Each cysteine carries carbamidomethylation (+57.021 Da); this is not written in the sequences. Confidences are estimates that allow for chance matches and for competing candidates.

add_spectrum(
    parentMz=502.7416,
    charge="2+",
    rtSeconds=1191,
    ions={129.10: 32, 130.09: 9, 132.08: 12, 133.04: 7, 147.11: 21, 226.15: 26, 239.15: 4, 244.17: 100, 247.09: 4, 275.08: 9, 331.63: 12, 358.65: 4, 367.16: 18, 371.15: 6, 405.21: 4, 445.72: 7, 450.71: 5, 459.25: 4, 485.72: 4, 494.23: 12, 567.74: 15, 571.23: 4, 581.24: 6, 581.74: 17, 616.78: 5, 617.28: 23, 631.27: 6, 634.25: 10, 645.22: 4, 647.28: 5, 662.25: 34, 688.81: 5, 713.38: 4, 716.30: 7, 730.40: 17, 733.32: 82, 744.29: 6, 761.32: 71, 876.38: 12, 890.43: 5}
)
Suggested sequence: NCARCVPK (very strong)
Protein match: 40S ribosomal protein S26 (LOC113503792, A0A7E5WLS0) | Organism: Trichoplusia ni | Neutral mass: 1003.469 Da | Peptide ends: one end was not made by the enzyme | Residues whose order the peaks leave open: A3-C5
Ion assignments:
y1-H2O: 129.10
y1-NH3: 130.09
imm C(cam): 133.04
y1: 147.11
y2-H2O: 226.15
y2: 244.17
a2: 247.09
b2: 275.08
b5^2: 331.63
y7^2: 445.72
precursor-NH3^2: 494.23
a5: 634.25
b5-NH3: 645.22
b5: 662.25
y6-NH3: 713.38
y6: 730.40
a6: 733.32
b6-NH3: 744.29
b6: 761.32
y7: 890.43

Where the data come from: The analysed material came from Trichoplusia ni. Sample details: strain: High Five cells; material: purified recombinant human UBR4/KCMF1/CALM1 complex with copurified insect proteins; extract: HisTrap affinity and size-exclusion purification. Digestion enzyme: trypsin. Data were collected with HCD fragmentation on Orbitrap Exploris 480.